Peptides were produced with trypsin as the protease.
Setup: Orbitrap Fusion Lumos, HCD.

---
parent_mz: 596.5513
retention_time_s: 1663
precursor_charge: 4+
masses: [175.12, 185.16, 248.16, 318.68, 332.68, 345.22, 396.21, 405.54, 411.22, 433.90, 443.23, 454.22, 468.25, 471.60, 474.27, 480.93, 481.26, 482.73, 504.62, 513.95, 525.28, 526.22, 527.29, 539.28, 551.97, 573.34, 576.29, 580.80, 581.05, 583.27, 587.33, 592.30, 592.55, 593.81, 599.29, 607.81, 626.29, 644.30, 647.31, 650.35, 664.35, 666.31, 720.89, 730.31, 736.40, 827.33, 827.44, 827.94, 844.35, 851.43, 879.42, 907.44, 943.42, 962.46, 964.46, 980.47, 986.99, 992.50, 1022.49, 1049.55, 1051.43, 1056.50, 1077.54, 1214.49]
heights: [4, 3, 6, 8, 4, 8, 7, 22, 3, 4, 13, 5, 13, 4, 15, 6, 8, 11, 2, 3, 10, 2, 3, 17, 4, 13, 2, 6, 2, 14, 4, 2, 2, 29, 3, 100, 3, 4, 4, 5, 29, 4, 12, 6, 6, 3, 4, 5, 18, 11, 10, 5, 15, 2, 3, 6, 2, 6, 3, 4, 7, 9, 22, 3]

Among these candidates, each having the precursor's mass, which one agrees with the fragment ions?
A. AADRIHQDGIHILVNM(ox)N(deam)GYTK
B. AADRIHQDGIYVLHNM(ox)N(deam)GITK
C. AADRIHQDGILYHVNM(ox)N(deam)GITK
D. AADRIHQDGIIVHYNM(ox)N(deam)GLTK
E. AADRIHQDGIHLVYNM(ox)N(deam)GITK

AADRIHQDGIHILVNM(ox)N(deam)GYTK, labeled A. Matched ions (b and y): 26 for A, 10 for B, 10 for C, 10 for D and 14 for E.

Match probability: 99%
Matched peaks:
248.16: y2 +TK
411.22: y3 +Y
468.25: y4 +G
583.27: y5 +N(deam)
730.31: y6 +M(ox)
844.35: y7 +N
943.42: y8 +V
1056.50: y9 +L
527.29: b5
664.35: b6 +H
332.68: b6++
907.44: b8 +QD
454.22: b8++
964.46: b9 +G
482.73: b9++
1077.54: b10 +I
539.28: b10++
607.81: b11++ +H
405.54: b11+++
443.23: b12+++ +I
720.89: b13++ +L
480.93: b13+++
513.95: b14+++ +V
827.44: b15++ +N
551.97: b15+++
986.99: b18++ +M(ox)N(deam)G
666.31: y6-CH4SO
827.33: y7-NH3
879.42: y8-CH4SO
992.50: y9-CH4SO
599.29: b11-NH3++
1049.55: a10
592.30: p-NH3++++
481.26: b13+++ 13C
592.55: p-NH3++++ 13C
827.94: b15++ 13C